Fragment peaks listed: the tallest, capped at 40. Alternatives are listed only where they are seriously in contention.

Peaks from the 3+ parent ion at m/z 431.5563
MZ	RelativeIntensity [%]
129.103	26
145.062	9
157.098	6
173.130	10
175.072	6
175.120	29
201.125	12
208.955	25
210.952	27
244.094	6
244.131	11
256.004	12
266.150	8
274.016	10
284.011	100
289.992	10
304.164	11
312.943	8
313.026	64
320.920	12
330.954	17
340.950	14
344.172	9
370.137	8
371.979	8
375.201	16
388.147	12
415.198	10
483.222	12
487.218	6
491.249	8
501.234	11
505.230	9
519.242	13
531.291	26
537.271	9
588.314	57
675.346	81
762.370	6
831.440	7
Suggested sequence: ISSSSGVSGVGAER, probability 99%
Calculated mass: 1291.6368 Da | Share of listed intensity explained: 49% | Backbone bonds with an ion: 9 of 13 | Taxon: Homo sapiens | Stretches of unproven order: I1-S2, V10-G11
Peak annotations:
int. GV-CO: 129.103
int. SG: 145.062
int. GV: 157.098
a2: 173.130
int. SS: 175.072
y1: 175.120
b2: 201.125
int. SGV: 244.131
y5++: 266.150
y2: 304.164
y3: 375.201
y4-NH3: 415.198
a6: 491.249
b6-H2O: 501.234
b6: 519.242
y5: 531.291
y6: 588.314
y7: 675.346
b9: 762.370
y9: 831.440

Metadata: The sample is from Homo sapiens. The fragmentation method was HCD.